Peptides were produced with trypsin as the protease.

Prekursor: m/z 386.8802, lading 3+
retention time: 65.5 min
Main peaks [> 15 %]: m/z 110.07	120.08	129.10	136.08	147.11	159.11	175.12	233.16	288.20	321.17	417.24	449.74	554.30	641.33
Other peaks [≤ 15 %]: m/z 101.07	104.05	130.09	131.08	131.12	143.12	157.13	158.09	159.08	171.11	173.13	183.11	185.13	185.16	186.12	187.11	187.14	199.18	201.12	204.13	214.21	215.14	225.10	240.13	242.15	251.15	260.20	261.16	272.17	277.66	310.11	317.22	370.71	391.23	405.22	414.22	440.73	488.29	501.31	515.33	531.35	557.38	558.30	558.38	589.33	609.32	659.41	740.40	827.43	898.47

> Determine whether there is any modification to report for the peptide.
No, none.

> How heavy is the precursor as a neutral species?
Neutral mass: 1157.619 Da; formula: (m/z − 1.00728) × 3.

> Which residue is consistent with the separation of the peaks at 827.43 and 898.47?
Measured gap 71.04 versus residue mass 71.04: a match to alanine (A).

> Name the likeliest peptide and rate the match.
FIASVSHELR, 99%

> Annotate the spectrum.
y1	175.12
y2	288.20
y3	417.24
y4	554.30
y4++	277.66
y5	641.33
y5++	321.17
y6	740.40
y6++	370.71
y7	827.43
y7++	414.22
y8	898.47
y8++	449.74
b2	261.16
y1-NH3	158.09
y7-H2O++	405.22
y8-H2O++	440.73
a2	233.16
int(AS-CO)	131.08
int(IA-CO)	157.13
int(AS)	159.08
int(SV-CO)	159.11
int(IA)	185.13
int(SV)	187.11
int(SH)	225.10
imm. H	110.07
imm. F	120.08

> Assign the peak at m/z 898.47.
What appears at m/z 898.47 is y8, namely the last 8 residues (ASVSHELR), charge 1+.

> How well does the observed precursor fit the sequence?
Calculated m/z: 386.8804; error: -0.5 ppm.